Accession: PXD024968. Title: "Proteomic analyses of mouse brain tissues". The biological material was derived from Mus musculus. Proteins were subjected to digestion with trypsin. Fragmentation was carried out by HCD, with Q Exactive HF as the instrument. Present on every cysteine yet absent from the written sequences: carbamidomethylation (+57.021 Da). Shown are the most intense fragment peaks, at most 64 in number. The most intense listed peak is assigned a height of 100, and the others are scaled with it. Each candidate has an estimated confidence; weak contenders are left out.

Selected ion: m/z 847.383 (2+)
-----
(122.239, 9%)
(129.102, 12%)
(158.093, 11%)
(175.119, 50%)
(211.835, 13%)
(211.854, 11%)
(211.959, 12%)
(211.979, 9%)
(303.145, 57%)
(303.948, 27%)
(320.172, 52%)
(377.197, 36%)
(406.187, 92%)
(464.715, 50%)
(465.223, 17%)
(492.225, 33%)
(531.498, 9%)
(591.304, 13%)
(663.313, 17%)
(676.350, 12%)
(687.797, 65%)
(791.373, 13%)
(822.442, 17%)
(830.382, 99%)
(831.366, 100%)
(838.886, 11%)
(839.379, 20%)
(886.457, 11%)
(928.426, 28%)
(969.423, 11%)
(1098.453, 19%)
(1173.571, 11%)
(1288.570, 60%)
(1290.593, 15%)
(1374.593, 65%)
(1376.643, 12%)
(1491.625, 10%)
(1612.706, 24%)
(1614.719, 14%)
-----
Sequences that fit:
* YRPPQGCSGVADCAR - 0.60
Measured neutral mass: 1692.751 Da
Explained peaks: 175.12: y(1), 406.19: y(3), 1374.59: y(13), 687.80: y(13)(2+), 320.17: b(2), 1288.57: b(12), 158.09: y(1)-NH3, 303.15: b(2)-NH3